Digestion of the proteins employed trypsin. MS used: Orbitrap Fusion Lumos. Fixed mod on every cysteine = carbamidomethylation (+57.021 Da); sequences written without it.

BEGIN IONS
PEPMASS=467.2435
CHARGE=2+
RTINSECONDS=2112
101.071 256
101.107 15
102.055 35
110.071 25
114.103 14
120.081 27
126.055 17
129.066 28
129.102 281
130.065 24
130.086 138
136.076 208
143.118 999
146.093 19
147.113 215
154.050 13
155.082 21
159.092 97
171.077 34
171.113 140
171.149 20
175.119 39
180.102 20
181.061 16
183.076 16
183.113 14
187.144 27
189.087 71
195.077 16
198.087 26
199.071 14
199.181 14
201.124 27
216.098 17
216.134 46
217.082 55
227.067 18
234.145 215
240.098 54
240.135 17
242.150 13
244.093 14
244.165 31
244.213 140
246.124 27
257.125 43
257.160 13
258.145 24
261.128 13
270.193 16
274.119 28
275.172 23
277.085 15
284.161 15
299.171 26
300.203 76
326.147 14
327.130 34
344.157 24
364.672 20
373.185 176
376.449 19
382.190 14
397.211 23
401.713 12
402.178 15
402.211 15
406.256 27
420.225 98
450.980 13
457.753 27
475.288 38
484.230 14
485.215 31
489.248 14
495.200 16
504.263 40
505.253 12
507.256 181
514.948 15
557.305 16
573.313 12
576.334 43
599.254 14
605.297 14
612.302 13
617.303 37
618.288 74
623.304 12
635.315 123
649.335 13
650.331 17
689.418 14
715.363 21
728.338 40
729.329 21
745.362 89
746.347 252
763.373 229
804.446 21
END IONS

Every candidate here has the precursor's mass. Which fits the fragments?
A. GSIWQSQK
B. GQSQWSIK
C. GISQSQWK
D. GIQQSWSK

D.

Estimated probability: 99%
Ions assigned: Imm-Q = 101.071; Imm-K = 101.107; y1-H2O = 129.102; y1-NH3 = 130.086; a2 = 143.118; y1 = 147.113; Imm-W = 159.092; b2 = 171.113; internal-QS-H2O = 198.087; internal-QS = 216.098; y2-H2O = 216.134; y2 = 234.145; internal-IQ = 242.150; internal-SW-CO = 246.124; internal-QQ = 257.125; internal-SW = 274.119; b3 = 299.171; internal-QQS-H2O = 326.147; internal-QQS = 344.157; y6-H2O(2+) = 373.185; y6(2+) = 382.190; internal-QSW = 402.178; y3-H2O = 402.211; y3 = 420.225; y4-H2O = 489.248; y4 = 507.256; y5-H2O = 617.303; y5-NH3 = 618.288; y5 = 635.315; y6-H2O = 745.362; y6-NH3 = 746.347; y6 = 763.373
Another precursor seems to contribute: QDLTSLQK (2+, m/z 466.76): b2 = 244.093; y2 = 275.172; y4 = 475.288; y5 = 576.334; y6 = 689.418; y7 = 804.446